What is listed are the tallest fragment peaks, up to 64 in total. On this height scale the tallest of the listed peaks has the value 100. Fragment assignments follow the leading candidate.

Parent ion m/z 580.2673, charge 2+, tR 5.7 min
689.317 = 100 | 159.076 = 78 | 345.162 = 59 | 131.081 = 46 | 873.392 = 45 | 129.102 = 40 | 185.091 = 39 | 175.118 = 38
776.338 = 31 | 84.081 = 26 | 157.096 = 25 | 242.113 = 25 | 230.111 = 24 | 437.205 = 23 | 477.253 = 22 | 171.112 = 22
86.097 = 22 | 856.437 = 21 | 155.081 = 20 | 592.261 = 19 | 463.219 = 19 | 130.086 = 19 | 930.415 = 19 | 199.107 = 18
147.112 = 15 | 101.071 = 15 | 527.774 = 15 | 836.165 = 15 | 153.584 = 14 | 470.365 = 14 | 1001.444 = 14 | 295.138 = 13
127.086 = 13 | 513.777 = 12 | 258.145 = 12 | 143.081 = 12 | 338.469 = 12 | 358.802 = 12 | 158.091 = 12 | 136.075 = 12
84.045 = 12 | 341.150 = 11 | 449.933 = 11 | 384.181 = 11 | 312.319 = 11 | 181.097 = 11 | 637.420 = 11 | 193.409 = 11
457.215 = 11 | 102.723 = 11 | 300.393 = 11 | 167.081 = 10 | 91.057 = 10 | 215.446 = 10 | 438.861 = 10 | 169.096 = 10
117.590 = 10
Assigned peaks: 84.045: imm(E-H2O), 127.086: internal-GP-CO, 131.081: a2, 143.081: internal-AA, 155.081: internal-GP, 157.096: internal-PS-CO, 158.091: y1-NH3, 159.076: b2, 167.081: internal-PS-H2O, 175.118: y1, 185.091: internal-PS, 230.111: b3, 242.113: internal-GPS, 345.162: y6++, 384.181: b5, 437.205: y8++, 463.219: y4, 592.261: y5, 689.317: y6, 776.338: y7, 873.392: y8, 930.415: y9, 1001.444: y10
Leading candidate: SAAGPSPESSNR
Confidence: 0.99
Chemical formula: C45H74N16O20; Calculated mass: 1158.5265 Da; Matched intensity: 58%; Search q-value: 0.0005; From protein: DNA translocase FtsK 2 (ftsK, A0A0K2G7I9); Measured neutral mass: 1158.520 Da; Residues the ladder does not order: S1-A2, S9-N11

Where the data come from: The sample material stems from Nitrospira moscoviensis. Digestion protease: trypsin. Spectra were acquired on Q Exactive.